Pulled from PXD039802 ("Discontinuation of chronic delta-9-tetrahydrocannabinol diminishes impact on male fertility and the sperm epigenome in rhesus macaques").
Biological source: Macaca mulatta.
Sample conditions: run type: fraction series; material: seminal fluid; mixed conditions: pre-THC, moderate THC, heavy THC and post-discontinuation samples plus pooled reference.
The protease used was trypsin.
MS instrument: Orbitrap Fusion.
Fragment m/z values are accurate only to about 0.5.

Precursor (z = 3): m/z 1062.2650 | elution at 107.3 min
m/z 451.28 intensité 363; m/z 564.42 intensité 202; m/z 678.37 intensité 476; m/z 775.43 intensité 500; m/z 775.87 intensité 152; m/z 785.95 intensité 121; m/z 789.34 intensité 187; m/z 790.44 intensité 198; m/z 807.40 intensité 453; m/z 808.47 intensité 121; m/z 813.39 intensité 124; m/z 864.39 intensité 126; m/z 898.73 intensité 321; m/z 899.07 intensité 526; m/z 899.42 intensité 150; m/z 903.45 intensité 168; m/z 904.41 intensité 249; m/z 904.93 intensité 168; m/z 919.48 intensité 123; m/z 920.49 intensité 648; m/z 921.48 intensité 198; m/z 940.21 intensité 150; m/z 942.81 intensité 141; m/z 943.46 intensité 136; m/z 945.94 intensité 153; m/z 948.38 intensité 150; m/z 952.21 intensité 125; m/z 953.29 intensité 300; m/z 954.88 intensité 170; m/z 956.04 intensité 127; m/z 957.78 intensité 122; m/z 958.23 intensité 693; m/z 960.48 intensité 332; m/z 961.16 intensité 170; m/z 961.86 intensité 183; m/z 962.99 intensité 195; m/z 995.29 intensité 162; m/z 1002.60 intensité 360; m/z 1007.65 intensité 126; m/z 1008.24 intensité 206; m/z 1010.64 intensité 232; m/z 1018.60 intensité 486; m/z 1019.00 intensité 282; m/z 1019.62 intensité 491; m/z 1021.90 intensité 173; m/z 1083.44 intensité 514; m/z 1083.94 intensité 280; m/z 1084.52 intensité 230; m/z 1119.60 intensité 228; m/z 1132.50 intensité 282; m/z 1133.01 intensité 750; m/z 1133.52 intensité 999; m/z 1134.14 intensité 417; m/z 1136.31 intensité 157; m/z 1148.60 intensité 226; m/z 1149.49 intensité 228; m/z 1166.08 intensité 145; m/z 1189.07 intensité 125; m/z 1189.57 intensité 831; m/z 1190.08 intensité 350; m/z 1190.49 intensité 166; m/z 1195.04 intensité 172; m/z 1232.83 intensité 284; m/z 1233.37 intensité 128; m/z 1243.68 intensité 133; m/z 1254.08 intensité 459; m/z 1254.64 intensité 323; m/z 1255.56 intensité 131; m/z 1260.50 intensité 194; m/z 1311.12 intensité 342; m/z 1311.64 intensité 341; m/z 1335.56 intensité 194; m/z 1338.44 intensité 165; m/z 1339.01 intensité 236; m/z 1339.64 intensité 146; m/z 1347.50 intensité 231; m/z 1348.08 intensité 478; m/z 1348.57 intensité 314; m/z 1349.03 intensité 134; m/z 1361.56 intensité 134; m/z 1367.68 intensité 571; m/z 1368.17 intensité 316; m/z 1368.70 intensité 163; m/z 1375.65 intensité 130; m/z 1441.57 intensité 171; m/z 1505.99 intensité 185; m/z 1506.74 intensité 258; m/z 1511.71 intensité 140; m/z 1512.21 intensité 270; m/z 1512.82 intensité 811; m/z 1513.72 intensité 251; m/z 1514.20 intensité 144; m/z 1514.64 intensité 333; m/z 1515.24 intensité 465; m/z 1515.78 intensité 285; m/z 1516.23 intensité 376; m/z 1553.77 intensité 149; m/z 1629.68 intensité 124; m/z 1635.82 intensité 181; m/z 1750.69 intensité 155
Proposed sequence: [TMTpro]-LNEELK[TMTpro]VDEETQEVLENLK[TMTpro]
Reliability: 99%
Modifications: a TMTpro tag on the N-terminus, a TMTpro tag on K6 and a TMTpro tag on K19
Elemental formula: C121[13C]21H237N27[15N]6O47
Calculated mass: 3183.7696 Da
Error: +1.1 ppm
Intensity explained: 35%
Bond coverage: 12 of 18
Precursor neutral mass: 3183.773 Da
Peak identities:
451.28  y1
564.42  y2
678.37  y3
775.43  b8(2+)
790.44  b4 or y4-NH3
807.40  y4
808.47  y4 iso1
903.45  b5
904.41  b10(2+)
920.49  y5
921.48  y5 iso1
945.94  b11-H2O(2+)
954.88  b11(2+)
1002.60  y6-NH3
1019.00  b12(2+)
1019.62  y6
1083.44  b13(2+)
1133.52  b14(2+)
1148.60  y7
1189.57  b15(2+)
1254.08  b16(2+)
1311.12  b17(2+)
1367.68  b18(2+)
1506.74  y10
1635.82  y11